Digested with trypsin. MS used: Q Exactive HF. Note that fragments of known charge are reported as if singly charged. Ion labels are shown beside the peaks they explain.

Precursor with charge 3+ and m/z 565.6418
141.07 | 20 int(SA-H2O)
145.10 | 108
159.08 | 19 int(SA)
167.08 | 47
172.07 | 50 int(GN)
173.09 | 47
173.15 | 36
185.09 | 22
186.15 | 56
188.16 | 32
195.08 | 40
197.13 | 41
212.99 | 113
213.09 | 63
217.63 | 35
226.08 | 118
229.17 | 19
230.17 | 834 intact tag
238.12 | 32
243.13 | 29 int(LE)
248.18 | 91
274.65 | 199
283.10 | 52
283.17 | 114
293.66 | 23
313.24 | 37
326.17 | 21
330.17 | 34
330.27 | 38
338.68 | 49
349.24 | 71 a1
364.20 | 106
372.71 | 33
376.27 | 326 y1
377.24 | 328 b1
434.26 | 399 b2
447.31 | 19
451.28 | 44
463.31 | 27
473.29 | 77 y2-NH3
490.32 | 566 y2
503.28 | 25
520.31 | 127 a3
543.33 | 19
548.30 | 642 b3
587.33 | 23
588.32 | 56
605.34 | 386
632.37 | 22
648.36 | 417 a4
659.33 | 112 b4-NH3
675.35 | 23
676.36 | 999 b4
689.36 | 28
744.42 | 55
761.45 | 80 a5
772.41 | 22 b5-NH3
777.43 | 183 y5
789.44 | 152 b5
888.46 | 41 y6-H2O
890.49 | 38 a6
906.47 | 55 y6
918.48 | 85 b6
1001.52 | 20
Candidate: [TMT6plex]-FGNQLESAENK[TMT6plex]
Est. probability: 99%
Formula: C68[13C]8H121N17[15N]2O24; Theoretical neutral mass: 1693.9041 Da; Precursor mass error: -0.3 ppm; Intensity explained: 71%; Measured neutral mass: 1693.904 Da; Stretches of unproven order: S7-E9